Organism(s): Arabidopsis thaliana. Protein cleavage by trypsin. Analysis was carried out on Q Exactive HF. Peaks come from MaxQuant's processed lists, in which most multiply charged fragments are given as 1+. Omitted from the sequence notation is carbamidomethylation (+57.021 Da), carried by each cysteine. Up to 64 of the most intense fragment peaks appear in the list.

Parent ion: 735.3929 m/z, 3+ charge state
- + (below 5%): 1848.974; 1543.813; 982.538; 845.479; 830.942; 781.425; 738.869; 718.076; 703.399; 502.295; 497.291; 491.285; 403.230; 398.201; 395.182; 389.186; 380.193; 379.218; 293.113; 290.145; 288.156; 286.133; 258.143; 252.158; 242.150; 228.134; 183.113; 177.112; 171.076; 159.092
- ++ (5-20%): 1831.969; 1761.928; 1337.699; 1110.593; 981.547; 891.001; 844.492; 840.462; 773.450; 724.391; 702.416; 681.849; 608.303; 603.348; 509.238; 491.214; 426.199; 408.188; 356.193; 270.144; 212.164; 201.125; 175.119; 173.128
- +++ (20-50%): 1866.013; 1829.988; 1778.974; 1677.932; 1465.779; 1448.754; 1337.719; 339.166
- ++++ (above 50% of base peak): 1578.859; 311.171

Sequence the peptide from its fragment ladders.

Precursor neutral mass is 2203.157 Da (m/z 735.3929, charge state 3+).

y series, reading in from the C-terminus, initial value water plus a proton (19.018):
y1 175.119: +156.101 = R
y2 290.145: +115.026 = D
y3 403.230: +113.085 = L/I
y4 502.295: +99.065 = V
y5 603.348: +101.053 = T
y6 702.416: +99.068 = V
y7 773.450: +71.034 = A
y8 844.492: +71.042 = A
y9 981.547: +137.055 = H
y10 1110.593: +129.046 = E
y12 1337.719: +227.126 = possibly A + R, or L/I + N, or Q + V (order not shown)
y13 1465.779: +128.060 = Q
y14 1578.859: +113.080 = L/I
y15 1677.932: +99.073 = V
y16 1778.974: +101.042 = T
y17 1866.013: +87.039 = S
From: last y ion; to: whole peptide (MH+); difference: 338.15 = a gap that this step does not resolve

The b series is read from the N-terminus and starts from a proton (1.007):
b(n) 339.166: +338.159 = a gap that this step does not resolve
b(n) 426.199: +87.033 = S

The steps fix {338.159}STVLQ{227.126}EHAAVTVLDR, where a mass stands for residues that they leave open. L is written for L/I.

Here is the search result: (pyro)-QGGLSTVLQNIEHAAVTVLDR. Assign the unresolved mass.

338.159 = (pyro)-QGGL (calculated 338.159)
227.126 = NI (calculated 227.127)
The whole peptide comes to 2203.160 Da, against 2203.157 measured.

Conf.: almost certain, 99%
Matched peaks:
internal-LS-CO 173.128
y1+ 175.119
internal-LS-H2O 183.113
internal-LS 201.125
internal-NI 228.134
internal-LQ 242.150
internal-GLS 258.143
internal-STV-H2O 270.144
internal-STV 288.156
y2+ 290.145
a4+ 311.171
b4+ 339.166
internal-LQN 356.193
internal-IEH 380.193
a5+ 398.201
y3+ 403.230
b5-H2O+ 408.188
b5+ 426.199
y4+ 502.295
b6-H2O+ 509.238
y5+ 603.348
b7-H2O+ 608.303
y6+ 702.416
y13-H2O++ 724.391
y7+ 773.450
y14-NH3++ 781.425
y8+ 844.492
y9+ 981.547
y10+ 1110.593
y12+ 1337.719
y13-NH3+ 1448.754
y13+ 1465.779
y14+ 1578.859
y15+ 1677.932
y16+ 1778.974
y17-NH3+ 1848.974
y17+ 1866.013